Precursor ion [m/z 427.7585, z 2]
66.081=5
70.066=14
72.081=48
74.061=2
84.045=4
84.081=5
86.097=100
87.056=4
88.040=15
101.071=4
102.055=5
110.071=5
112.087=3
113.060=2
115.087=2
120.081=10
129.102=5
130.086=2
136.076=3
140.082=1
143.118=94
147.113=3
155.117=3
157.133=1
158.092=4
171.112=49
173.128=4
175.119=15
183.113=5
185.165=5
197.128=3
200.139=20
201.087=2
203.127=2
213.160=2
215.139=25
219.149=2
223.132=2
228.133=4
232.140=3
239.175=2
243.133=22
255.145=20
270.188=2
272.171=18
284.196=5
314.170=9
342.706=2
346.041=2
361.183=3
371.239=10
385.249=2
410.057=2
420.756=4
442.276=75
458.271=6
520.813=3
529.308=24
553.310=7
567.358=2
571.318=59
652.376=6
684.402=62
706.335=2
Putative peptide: AVLEAVPR 99%
Elemental formula: C38H67N11O11
Theoretical neutral mass: 853.5022 Da
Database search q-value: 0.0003
Order not fixed by the main ion series: A1-V2
Assignments: 70.066 (imm(P)), 72.081 (imm(V)), 84.045 (imm(E-18)), 86.097 (imm(L/I)), 102.055 (imm(E)), 112.087 (imm(R-17)), 143.118 (a2), 158.092 (y1-17), 171.112 (b2), 175.119 (y1), 185.165 (internal VL-28), 197.128 (internal VP), 201.087 (internal EA), 213.160 (internal VL), 215.139 (internal LE-28), 243.133 (internal LE), 255.145 (y2-17), 272.171 (y2), 284.196 (b3), 314.170 (internal LEA), 342.706 (y6^2+), 371.239 (y3), 442.276 (y4), 553.310 (y5-18), 571.318 (y5), 684.402 (y6)

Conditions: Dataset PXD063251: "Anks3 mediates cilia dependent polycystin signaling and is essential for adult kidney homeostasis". The biological material was derived from Mus musculus. The study asks how Anks3 mediates cilia-dependent polycystin signaling in the kidney. Anks3 was immunoprecipitated from primary kidney cell cultures of an inducible Pkd1 conditional mouse line, with (Pkd1 knockout) or without (wild type) in vitro doxycycline induction, three mice each. The Anks3 interactors and phosphorylation changes were compared by label-free proteomics. The enzyme used for digestion was trypsin. Mass spectrometer used: Q Exactive Plus.